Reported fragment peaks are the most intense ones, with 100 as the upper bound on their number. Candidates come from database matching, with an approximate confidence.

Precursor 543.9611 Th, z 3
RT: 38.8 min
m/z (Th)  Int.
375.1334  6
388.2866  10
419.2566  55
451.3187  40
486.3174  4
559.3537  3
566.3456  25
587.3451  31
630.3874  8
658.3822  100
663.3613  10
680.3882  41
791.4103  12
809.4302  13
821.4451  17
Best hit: (tmtpro)-NPAAYENDK(tmtpro)
ID confidence: secure
PTMs: a TMTpro tag on the N-terminus and a TMTpro tag on K9
Formula: C59[13C]14H114N14[15N]4O23
Mass error: -2.5 ppm
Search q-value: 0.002
Order not fixed by the main ion series: P2-A3
Matched peaks:
419.2566: b(1)
451.3187: y(1)
559.3537: a(3)
566.3456: y(2)
587.3451: b(3)
630.3874: a(4)
658.3822: b(4)
663.3613: y(3)-NH3
680.3882: y(3)
809.4302: y(4)
821.4451: b(5)

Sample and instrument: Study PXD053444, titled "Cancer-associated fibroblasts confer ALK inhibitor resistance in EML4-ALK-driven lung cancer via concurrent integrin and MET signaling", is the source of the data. The biological source of the sample is Homo sapiens. The study asks how cancer-associated fibroblasts make EML4-ALK-driven non-small cell lung cancer cells resistant to ALK kinase inhibitors. Cell-type-specific labelling with amino acid precursors (CTAP) was combined with TMTpro 16-plex expression proteomics to compare cancer cells in monoculture and in coculture with fibroblasts, treated with vehicle (DMSO) or an ALK inhibitor, with 4 replicates each. All runs here are high-pH fractions of one multiplexed pool. Sample conditions: run type: fraction series; extract: whole proteome (no phospho-enrichment); tmt channels: vehicle (DMSO) or ALK inhibitor (AL1), monoculture or coculture with fibroblasts, 4 replicates each; fraction: 10. Protease for the digest: trypsin. Instrument for these spectra: Q Exactive.